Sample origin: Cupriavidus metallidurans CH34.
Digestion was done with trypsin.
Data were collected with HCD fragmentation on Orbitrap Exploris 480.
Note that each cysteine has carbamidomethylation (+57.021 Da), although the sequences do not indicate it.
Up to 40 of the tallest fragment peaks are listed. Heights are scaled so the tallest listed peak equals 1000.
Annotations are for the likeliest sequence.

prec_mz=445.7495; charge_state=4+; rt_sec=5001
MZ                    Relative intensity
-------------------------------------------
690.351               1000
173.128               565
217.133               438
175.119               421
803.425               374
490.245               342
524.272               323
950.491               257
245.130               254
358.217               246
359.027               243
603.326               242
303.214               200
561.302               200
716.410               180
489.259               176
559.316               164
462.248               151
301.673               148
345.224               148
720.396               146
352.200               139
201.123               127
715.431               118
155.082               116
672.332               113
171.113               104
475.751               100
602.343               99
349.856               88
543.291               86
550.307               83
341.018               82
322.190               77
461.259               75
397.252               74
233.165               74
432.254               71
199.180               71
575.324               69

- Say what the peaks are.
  {"171.113": "int AV", "175.119": "y1", "245.130": "b5-H2O²⁺", "301.673": "b6-H2O²⁺", "303.214": "y2", "349.856": "y8³⁺", "352.200": "b4-H2O", "358.217": "b7-H2O²⁺", "432.254": "y3", "475.751": "y7²⁺", "489.259": "b5-H2O", "490.245": "b5-NH3", "524.272": "y8²⁺", "543.291": "y4-H2O", "561.302": "y4", "602.343": "b6-H2O", "603.326": "b6-NH3", "672.332": "y5-H2O", "690.351": "y5", "715.431": "b7-H2O", "716.410": "b7-NH3", "803.425": "y6", "950.491": "y7"}

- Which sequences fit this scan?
  1. QAVAHLLPFIEEEKR - almost certain, 99%

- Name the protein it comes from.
  Methionine synthase (metH, Q1LSA2), residues 404 to 418.